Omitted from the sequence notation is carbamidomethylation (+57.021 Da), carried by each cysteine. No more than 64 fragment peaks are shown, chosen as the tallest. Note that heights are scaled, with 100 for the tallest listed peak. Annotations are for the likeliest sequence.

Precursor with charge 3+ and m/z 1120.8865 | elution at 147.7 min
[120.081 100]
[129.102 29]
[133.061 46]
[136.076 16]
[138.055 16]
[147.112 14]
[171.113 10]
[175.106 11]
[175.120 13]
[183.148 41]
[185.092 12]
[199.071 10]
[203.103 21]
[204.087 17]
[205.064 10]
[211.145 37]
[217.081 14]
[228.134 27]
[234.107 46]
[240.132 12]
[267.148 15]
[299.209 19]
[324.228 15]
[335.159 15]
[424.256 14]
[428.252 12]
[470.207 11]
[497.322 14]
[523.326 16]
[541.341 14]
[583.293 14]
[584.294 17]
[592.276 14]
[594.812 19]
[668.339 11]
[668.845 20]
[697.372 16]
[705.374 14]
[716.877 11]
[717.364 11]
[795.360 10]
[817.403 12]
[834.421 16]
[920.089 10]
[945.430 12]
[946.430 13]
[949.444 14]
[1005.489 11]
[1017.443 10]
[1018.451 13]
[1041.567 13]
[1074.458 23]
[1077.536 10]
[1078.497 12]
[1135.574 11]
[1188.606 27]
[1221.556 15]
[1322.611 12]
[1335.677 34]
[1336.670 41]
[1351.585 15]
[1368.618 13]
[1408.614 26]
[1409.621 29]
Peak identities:
mz,ion
133.061,y1 +N
234.107,y2 +T
335.159,y3 +T
705.374,y6 +KLE
834.421,y7 +E
949.444,y8 +D
1078.497,y9 +E
1351.585,y12 +GSE
1408.614,y13 +G
171.113,b2 +AV
228.134,b3 +G
428.252,b5 +VT
541.341,b6 +I
1041.567,b11
1188.606,b12 +M(+15.99)
1335.677,b13 +F
217.081,y2-NH3
817.403,y7-NH3
523.326,b6-H2O
175.106,int(TT-CO)
183.148,int(PL-CO)
185.092,int(TT-H2O)
203.103,int(TT)
205.064,int(GM(+15.99))
211.145,int(PL)
324.228,int(PLI)
120.081,Imm-F
1336.670,b13 13C
1409.621,y13 13C
Proposed peptide: AVGVTIGCILGM(+15.99)FPLIFFGGSEEDEKLETTN - 0.99
Mods: oxidation on M12 | Elemental formula: C150H234N34O49S2 | Precursor error: +2.1 ppm | Explained intensity: 58% | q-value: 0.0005 | From protein: Transmembrane protein 65 (Tmem65, Q4VAE3) | Organism: Mus musculus

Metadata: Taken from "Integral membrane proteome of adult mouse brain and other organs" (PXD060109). Source species: Mus musculus. The sample: genotype: wild type; material: skeletal muscle; extract: integral membrane fraction (carbonate-extracted); time: adult. The peptides come from proteins digested with trypsin.